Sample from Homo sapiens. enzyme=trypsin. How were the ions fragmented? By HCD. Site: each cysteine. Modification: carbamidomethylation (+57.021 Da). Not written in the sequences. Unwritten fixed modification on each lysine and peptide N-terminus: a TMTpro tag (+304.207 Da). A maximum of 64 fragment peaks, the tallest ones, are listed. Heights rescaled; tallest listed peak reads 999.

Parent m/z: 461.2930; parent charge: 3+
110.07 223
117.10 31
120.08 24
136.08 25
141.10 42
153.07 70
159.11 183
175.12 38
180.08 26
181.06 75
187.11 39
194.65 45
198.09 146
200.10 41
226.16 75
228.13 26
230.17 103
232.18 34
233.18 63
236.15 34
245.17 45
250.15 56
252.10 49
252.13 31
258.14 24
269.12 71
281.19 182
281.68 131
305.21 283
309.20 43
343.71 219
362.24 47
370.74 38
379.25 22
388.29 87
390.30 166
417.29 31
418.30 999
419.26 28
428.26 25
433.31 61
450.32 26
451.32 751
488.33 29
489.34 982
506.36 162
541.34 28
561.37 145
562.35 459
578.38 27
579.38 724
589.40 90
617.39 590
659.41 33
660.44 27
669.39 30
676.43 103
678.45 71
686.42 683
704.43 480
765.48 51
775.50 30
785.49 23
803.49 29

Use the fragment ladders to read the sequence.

Charge 3+ and m/z 461.2930 put the neutral mass of the precursor at 1380.857 Da.

y ions read from the C-terminal end; the starting point is water plus a proton (19.018):
y1 451.32: +432.30 = K(+304.21)
y2 579.38: +128.06 = Q
y3 678.45: +99.07 = V
y4 765.48: +87.03 = S
Last y ion to MH+: 616.38 = residues left unassigned

For the b series, read from the N-terminus and start from a proton (1.007):
b1 418.30: +417.29 = L/I with the terminal +304.21
b2 489.34: +71.04 = A
b3 617.39: +128.05 = Q
b4 704.43: +87.04 = S
b5 803.49: +99.06 = V
From the end of the b ladder to the whole peptide (MH+, less water): 560.36 = a mass that would fit K(+304.21) + Q

The matching peptide is LAQSVQK; 1380.859 Da is its calculated mass. Telling L from I takes more than these masses.

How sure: 99%
Matched peaks: 159.11 -> int. SV-28, 187.11 -> int. SV, 200.10 -> int. AQ, 226.16 -> y1(2+), 228.13 -> int. VQ, 281.68 -> y2-17(2+), 305.21 -> whole tag, 390.30 -> a1, 418.30 -> b1, 433.31 -> y1-18, 451.32 -> y1, 489.34 -> b2, 561.37 -> y2-18, 562.35 -> y2-17, 579.38 -> y2, 589.40 -> a3, 617.39 -> b3, 660.44 -> y3-18, 676.43 -> a4, 678.45 -> y3, 686.42 -> b4-18, 704.43 -> b4, 765.48 -> y4, 775.50 -> a5, 785.49 -> b5-18, 803.49 -> b5